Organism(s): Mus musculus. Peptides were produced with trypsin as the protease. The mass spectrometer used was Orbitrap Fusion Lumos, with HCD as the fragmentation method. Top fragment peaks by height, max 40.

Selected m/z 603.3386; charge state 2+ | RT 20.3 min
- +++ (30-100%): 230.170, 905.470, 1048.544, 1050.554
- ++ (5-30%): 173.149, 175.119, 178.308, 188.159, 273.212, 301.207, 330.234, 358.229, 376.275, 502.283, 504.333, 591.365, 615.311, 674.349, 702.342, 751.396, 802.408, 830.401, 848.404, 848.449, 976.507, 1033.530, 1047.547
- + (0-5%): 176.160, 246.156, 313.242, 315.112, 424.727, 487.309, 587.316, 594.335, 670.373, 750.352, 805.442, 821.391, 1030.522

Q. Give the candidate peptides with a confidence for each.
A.
1. [+229.1629]-AGPC[+57.0215]SQK[+229.1629]	firm, 99%

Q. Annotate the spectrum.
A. 376.275 (y1), 504.333 (y2), 591.365 (y3), 751.396 (y4), 848.449 (y5), 424.727 (y5++), 905.470 (y6), 301.207 (b1), 358.229 (b2), 615.311 (b4), 702.342 (b5), 830.401 (b6), 487.309 (y2-NH3), 273.212 (a1), 330.234 (a2), 587.316 (a4), 674.349 (a5), 802.408 (a6), 594.335 (parent-H2O++), 315.112 (int GPC[+57.0215]), 230.170 (tag ion)

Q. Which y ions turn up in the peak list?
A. y1, y2, y3, y4, y5 and y6.

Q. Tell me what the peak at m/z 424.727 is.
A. The peak at m/z 424.727 comes from y5++, that is, the last 5 residues (PCSQK), charge 2+.

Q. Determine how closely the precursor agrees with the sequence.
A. Error -1.1 ppm vs. calculated m/z 603.3393.

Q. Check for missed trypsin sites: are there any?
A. The peptide contains none.